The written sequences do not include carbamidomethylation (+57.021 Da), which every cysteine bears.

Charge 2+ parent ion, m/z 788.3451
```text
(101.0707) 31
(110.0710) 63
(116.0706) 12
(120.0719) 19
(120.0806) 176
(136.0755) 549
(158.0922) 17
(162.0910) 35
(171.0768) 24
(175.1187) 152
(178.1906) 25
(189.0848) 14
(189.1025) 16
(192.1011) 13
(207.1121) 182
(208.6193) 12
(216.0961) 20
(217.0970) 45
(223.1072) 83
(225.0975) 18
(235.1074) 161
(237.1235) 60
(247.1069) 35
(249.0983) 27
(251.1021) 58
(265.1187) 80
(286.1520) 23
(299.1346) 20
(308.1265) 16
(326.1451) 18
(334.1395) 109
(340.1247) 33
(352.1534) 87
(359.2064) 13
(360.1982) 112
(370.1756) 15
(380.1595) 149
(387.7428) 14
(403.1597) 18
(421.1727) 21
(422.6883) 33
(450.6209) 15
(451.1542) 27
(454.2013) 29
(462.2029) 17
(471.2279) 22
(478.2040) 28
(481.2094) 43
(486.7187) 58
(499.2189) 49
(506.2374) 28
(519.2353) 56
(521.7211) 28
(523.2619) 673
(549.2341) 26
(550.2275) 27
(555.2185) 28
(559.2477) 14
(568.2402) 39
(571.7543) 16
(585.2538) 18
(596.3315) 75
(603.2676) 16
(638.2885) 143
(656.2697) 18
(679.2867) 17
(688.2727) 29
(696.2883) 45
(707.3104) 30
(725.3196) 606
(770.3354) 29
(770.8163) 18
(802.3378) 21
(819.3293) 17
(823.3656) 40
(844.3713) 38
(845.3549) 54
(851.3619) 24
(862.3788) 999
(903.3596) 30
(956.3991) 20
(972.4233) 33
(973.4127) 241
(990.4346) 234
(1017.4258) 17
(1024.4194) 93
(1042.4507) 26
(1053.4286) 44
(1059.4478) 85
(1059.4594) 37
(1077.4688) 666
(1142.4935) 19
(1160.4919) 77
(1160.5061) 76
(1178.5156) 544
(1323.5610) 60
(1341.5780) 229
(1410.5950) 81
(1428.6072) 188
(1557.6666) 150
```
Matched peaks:
175.1187 → y1+
360.1982 → y3+
523.2619 → y4+
638.2885 → y5+
725.3196 → y6+
862.3788 → y7+
990.4346 → y8+
1077.4688 → y9+
1178.5156 → y10+
1341.5780 → y11+
1428.6072 → y12+
235.1074 → b2+
499.2189 → b4+
851.3619 → b7+
1053.4286 → b9+
158.0922 → y1-NH3+
286.1520 → y2-NH3+
506.2374 → y4-NH3+
707.3104 → y6-H2O+
844.3713 → y7-H2O+
845.3549 → y7-NH3+
422.6883 → y7-H2O++
972.4233 → y8-H2O+
973.4127 → y8-NH3+
486.7187 → y8-H2O++
1059.4594 → y9-H2O+
1160.5061 → y10-H2O+
1323.5610 → y11-H2O+
1410.5950 → y12-H2O+
217.0970 → b2-H2O+
380.1595 → b3-H2O+
481.2094 → b4-H2O+
568.2402 → b5-H2O+
207.1121 → a2+
370.1756 → a3+
171.0768 → internal-TS-H2O
189.0848 → internal-TS
216.0961 → internal-SQ
223.1072 → internal-SY-CO
225.0975 → internal-HS
237.1235 → internal-YT-CO
247.1069 → internal-YT-H2O
251.1021 → internal-SY
265.1187 → internal-YT
340.1247 → internal-HSD
454.2013 → internal-TSQH
101.0707 → immonium Q
110.0710 → immonium H
120.0806 → immonium F
136.0755 → immonium Y
Rank 1: FSYTSQHSDYGQR [very strong]
Modifications: none | Precursor mass error: +0.4 ppm | Explained intensity: 82% | Backbone bonds with an ion: 11 of 12 | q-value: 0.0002 | Measured neutral mass: 1574.676 Da | Order not fixed by the main ion series: G11-Q12

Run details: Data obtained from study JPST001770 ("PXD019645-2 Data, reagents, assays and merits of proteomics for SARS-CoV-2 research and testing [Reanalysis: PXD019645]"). Proteins were cut into peptides with trypsin. The mass spectrometer was Orbitrap Fusion Lumos.